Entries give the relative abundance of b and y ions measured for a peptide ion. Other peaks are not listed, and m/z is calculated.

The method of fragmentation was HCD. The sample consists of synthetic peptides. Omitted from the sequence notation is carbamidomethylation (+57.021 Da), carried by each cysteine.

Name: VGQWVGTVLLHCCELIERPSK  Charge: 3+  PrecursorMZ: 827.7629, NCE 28
147.113	3	y1
157.097	3	b2
285.156	19	b3
471.235	17	b4
487.299	5	y4
570.303	9	b5
616.341	2	y5
714.840	7	y11^2
771.382	7	y12^2
827.441	100	b8
827.924	70	y13^2
877.458	9	y14^2
927.982	8	y15^2
956.493	82	y16^2
1006.027	42	y17^2
1099.066	32	y18^2
1191.606	6	y20^2
1291.613	3	y10
1428.672	3	y11

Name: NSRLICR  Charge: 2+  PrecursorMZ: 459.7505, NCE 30
175.119	100	y1
202.082	9	b2
335.150	21	y2
358.183	12	b3
359.213	9	y5^2
402.729	11	y6^2
448.234	32	y3
471.267	10	b4
561.318	48	y4
584.352	33	b5
744.382	23	b6

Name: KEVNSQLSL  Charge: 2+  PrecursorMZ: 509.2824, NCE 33
132.102	64	y1
219.134	100	y2
258.145	5	b2
279.648	4	b5^2
332.218	7	y3
343.677	4	b6^2
357.213	17	b3
443.735	7	b8^2
471.256	11	b4
558.288	13	b5
686.347	69	b6
799.431	41	b7
886.463	16	b8

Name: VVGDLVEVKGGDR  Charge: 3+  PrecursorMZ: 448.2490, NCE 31
175.119	21	y1
199.144	21	b2
266.646	2	y5^2
316.180	5	y6^2
347.167	3	y3
371.193	1	b4
380.701	8	y7^2
404.189	35	y4
430.235	20	y8^2
484.277	3	b5
486.777	24	y9^2
532.284	33	y5
544.291	8	y10^2
572.801	100	y11^2
622.336	27	y12^2
631.352	28	y6
760.395	49	y7
859.463	15	y8
972.547	2	y9

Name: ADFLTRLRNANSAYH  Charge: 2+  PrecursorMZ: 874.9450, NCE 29
156.077	19	y1
319.140	6	y2
704.373	3	b6
715.879	6	b13^2
781.913	100	y13^2
797.410	12	b14^2

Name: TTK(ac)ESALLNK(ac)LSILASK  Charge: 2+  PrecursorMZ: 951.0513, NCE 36
147.113	23	y1
203.103	7	b2
234.145	68	y2
305.182	80	y3
373.208	34	b3
418.266	90	y4
502.251	29	b4
531.350	32	y5
618.382	100	y6
660.320	15	b6
731.466	51	y7
901.572	29	y8
1015.615	56	y9
1128.699	62	y10
1241.783	29	y11
1312.820	21	y12
1399.852	30	y13